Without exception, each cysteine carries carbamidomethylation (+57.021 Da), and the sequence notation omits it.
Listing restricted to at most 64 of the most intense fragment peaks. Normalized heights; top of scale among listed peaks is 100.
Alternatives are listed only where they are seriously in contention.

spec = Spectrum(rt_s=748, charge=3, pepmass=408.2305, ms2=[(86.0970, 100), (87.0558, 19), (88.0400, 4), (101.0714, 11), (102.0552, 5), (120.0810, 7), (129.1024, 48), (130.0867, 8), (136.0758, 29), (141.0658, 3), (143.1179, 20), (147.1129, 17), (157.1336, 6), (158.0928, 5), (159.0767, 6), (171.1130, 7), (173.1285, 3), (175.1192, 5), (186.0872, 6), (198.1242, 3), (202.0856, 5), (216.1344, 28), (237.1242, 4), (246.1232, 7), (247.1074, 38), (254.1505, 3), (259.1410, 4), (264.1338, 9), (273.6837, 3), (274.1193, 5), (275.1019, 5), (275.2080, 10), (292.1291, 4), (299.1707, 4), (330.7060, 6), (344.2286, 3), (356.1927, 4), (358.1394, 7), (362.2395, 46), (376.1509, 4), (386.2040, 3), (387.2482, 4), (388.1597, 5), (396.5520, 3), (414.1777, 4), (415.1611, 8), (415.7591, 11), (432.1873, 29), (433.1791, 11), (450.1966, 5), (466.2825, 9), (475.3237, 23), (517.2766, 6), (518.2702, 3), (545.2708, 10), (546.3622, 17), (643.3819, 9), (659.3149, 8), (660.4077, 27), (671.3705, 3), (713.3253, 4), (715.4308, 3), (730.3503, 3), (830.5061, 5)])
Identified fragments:
- y1 +K, 147.1129
- y2 +K, 275.2080
- y3 +S, 362.2395
- y4 +I, 475.3237
- y5 +A, 546.3622
- y5 2+, 273.6837
- y6 +N, 660.4077
- y6 2+, 330.7060
- y7 2+ +I, 387.2482
- y8 +G, 830.5061
- y8 2+, 415.7591
- y9 2+ +T, 466.2825
- b2 +QY, 292.1291
- b4 +TG, 450.1966
- y1-H2O, 129.1024
- y1-NH3, 130.0867
- y3-H2O, 344.2286
- y6-NH3, 643.3819
- b2-H2O, 274.1193
- b2-NH3, 275.1019
- b3-NH3, 376.1509
- b4-H2O, 432.1873
- b5-H2O, 545.2708
- b6-H2O, 659.3149
- b7-H2O, 730.3503
- a1, 101.0714
- a2, 264.1338
- TG-H2O internal, 141.0658
- GI-CO internal, 143.1179
- NA-CO internal, 158.0928
- TG internal, 159.0767
- GI internal, 171.1130
- NA internal, 186.0872
- SK-H2O internal, 198.1242
- SK internal, 216.1344
- INA internal, 299.1707
- GINA internal, 356.1927
- TGIN internal, 386.2040
- imm L/I, 86.0970
- imm N, 87.0558
- imm Y, 136.0758
First choice: QYTGINAISKK
Est. probability: 0.99
Could also be: nothing close
Chemical formula: C54H91N15O17 | Monoisotopic mass: 1221.6717 Da | Matched intensity: 80% | Backbone bonds with an ion: 9 of 10 | Observed mass: 1221.670 Da | Residues whose order the peaks leave open: Q1-Y2

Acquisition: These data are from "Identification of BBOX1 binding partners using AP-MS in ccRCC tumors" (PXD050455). The analysed material came from Homo sapiens. Recorded for this sample: material: cell-derived xenograft tumor; extract: HA-agarose immunoprecipitate, tryptic digest. Protein digestion was performed with trypsin. Instrument: Q Exactive HF, HCD.